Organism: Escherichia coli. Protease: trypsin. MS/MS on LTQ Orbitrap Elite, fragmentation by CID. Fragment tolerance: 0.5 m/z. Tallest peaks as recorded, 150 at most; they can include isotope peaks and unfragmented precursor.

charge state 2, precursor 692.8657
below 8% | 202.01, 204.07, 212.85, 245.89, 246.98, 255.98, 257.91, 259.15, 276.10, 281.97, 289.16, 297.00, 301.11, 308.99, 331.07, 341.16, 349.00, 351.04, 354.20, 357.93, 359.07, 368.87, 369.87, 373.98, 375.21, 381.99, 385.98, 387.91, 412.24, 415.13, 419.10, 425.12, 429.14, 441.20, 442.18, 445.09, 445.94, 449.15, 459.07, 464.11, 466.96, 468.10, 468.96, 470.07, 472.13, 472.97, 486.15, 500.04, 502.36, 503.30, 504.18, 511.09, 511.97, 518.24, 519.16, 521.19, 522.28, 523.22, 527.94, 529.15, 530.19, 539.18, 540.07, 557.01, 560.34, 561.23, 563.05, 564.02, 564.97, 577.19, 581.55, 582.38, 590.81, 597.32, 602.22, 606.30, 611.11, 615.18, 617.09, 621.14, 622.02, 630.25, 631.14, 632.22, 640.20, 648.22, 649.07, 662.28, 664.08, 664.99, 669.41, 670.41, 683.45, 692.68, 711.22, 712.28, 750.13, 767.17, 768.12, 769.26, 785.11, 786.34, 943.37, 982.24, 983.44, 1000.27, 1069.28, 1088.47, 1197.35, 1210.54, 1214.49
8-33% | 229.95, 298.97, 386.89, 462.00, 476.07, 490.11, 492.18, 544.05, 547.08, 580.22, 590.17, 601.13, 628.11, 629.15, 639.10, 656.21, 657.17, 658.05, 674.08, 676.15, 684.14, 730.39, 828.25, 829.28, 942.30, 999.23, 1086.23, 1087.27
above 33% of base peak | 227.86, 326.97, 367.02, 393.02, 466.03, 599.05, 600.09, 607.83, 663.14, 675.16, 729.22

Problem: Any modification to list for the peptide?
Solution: Nope.

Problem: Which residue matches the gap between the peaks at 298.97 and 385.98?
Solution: Observed 87.01, residue mass 87.03, matched to serine (S).

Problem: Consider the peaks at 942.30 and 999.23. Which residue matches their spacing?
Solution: The observed gap, 56.93, agrees with the residue mass of glycine (G), 57.02.

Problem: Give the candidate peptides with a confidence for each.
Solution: AVQSGNVEPEKAR
How sure: secure, 99%
Also possible: none

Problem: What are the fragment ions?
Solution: y2 +AR = 245.89, y3 +K = 373.98, y5 +PE = 600.09, y6 +E = 729.22, y7 +V = 828.25, y8 +N = 942.30, y9 +G = 999.23, y10 +S = 1086.23, y10++ = 544.05, y11 +Q = 1214.49, y11++ = 607.83, y12++ +V = 657.17, b3 +AVQ = 298.97, b4 +S = 385.98, b6 +GN = 557.01, b7 +V = 656.21, b8 +E = 785.11, y2-H2O = 227.86, y6-H2O = 711.22, y11-NH3 = 1197.35, b3-NH3 = 281.97, b6-NH3 = 540.07, b7-NH3 = 639.10, b8-H2O = 767.17, b8-NH3 = 768.12, a7 = 628.11, y5 isotope = 601.13, y6-H2O isotope = 712.28, y6 isotope = 730.39, b8-NH3 isotope = 769.26, y7 isotope = 829.28, y8 isotope = 943.37, y9 isotope = 1000.27, y10 isotope = 1087.27

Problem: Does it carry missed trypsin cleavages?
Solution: 1 (after K11).